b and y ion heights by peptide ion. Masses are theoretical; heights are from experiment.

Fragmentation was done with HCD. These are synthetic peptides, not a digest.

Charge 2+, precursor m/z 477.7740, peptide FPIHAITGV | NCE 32
118.086 609 y1+
175.108 999 y2+
245.128 110 b2+
248.139 40 b4++
276.155 430 y3+
283.658 80 b5++
340.200 80 b6++
358.213 40 b3+
389.239 10 y4+
390.724 40 b7++
404.240 100 y8++
419.235 559 b8++
460.277 10 y5+
495.271 300 b4+
566.309 769 b5+
597.336 70 y6+
679.393 420 b6+
710.420 60 y7+
780.440 110 b7+
807.472 150 y8+
837.462 210 b8+

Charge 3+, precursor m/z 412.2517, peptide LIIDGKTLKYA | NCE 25
227.175 230 b2+
253.118 210 y2+
381.213 60 y3+
390.734 230 y7++
448.248 220 y8++
455.286 10 b4+
494.297 30 y4+
504.790 999 y9++
561.332 350 y10++
595.345 90 y5+
723.440 10 y6+
741.451 20 b7+
780.461 90 y7+
895.488 190 y8+
1008.572 20 y9+

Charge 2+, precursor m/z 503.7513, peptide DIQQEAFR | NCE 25
175.119 180 y1+
229.118 559 b2+
322.187 290 y2+
325.666 10 y5++
357.177 240 b3+
389.696 639 y6++
393.224 390 y3+
446.238 50 y7++
485.235 50 b4+
522.267 490 y4+
614.278 50 b5+
650.326 939 y5+
685.315 20 b6+
778.384 999 y6+

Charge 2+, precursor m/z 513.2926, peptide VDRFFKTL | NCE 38
132.102 539 y1+
215.103 100 b2+
233.150 559 y2+
361.245 40 y3+
371.204 599 b3+
397.221 70 b6++
447.745 360 b7++
518.272 330 b4+
665.341 589 b5+
793.436 999 b6+
926.509 70 y7+

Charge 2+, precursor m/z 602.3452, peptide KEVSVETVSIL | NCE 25
132.102 368 y1+
245.186 408 y2+
258.145 26 b2+
332.218 131 y3+
357.213 92 b3+
387.206 66 b7++
431.286 26 y4+
436.740 118 b8++
444.245 39 b4+
480.256 355 b9++
532.334 26 y5+
536.798 39 b10++
543.314 237 b5+
661.377 26 y6+
672.356 237 b6+
773.404 263 b7+
872.472 513 b8+
959.504 999 b9+
1072.589 315 b10+